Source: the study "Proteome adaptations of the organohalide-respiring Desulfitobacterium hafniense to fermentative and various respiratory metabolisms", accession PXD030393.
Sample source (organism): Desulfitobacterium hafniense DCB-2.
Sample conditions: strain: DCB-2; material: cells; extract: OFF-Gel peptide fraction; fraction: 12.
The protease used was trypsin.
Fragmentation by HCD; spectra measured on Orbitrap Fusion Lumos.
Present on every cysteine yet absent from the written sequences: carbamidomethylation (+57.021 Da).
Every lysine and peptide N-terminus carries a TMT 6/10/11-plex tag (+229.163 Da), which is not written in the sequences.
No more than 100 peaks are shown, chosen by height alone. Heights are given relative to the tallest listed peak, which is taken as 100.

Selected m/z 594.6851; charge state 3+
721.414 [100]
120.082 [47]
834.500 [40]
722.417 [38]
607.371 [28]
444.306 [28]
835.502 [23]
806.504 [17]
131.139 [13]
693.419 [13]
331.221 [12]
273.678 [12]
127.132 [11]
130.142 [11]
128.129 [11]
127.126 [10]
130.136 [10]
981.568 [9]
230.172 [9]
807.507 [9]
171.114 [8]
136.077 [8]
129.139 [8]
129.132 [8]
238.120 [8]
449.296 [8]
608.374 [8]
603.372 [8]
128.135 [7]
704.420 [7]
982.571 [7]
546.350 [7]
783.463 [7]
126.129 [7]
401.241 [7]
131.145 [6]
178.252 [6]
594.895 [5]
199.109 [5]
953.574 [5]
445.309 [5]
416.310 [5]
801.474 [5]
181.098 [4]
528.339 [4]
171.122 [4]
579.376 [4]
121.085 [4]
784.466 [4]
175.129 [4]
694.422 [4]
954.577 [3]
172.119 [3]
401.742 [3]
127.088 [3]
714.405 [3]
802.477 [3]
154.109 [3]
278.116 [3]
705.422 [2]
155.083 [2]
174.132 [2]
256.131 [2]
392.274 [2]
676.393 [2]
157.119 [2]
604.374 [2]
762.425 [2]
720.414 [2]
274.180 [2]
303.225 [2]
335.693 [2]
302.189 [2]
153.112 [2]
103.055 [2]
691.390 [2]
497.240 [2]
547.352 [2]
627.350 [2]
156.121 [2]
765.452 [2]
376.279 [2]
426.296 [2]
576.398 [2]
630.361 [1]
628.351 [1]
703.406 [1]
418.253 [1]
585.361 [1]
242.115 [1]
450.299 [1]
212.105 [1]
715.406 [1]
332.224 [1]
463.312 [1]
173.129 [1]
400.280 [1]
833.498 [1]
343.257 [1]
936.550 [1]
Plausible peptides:
- TIYNLFPTGP(+15.99)GK | 0.45
Identified fragments:
mz,ion
120.082,F immonium
121.085,F immonium isotope
126.129,reporter ion
127.126,reporter ion
127.132,reporter ion
128.129,reporter ion
128.135,reporter ion
129.132,reporter ion
129.139,reporter ion
130.136,reporter ion
130.142,reporter ion
131.139,reporter ion
131.145,reporter ion
136.077,Y immonium
171.114,PT-CO internal
181.098,PT-H2O internal
199.109,PT internal
230.172,intact tag
238.120,PTG-H2O internal
256.131,PTG internal
273.678,y3++
274.180,y3++ isotope
278.116,YN internal
302.189,y4++
303.225,a1+
331.221,b1+
332.224,b1+ isotope
376.279,y1+
401.241,y6++
401.742,y6++ isotope
416.310,a2+
426.296,b2-H2O+
444.306,b2+
445.309,b2+ isotope
528.339,y3-H2O+
546.350,y3+
547.352,y3+ isotope
579.376,a3+
585.361,y4-H2O+
603.372,y4+
604.374,y4+ isotope
607.371,b3+
608.374,b3+ isotope
693.419,a4+
694.422,a4+ isotope
703.406,b4-H2O+
704.420,y5+
705.422,y5+ isotope
721.414,b4+
722.417,b4+ isotope
783.463,y6-H2O+
784.466,y6-H2O+ isotope
801.474,y6+
802.477,y6+ isotope
806.504,a5+
807.507,a5+ isotope
834.500,b5+
835.502,b5+ isotope
953.574,a6+
954.577,a6+ isotope
981.568,b6+
982.571,b6+ isotope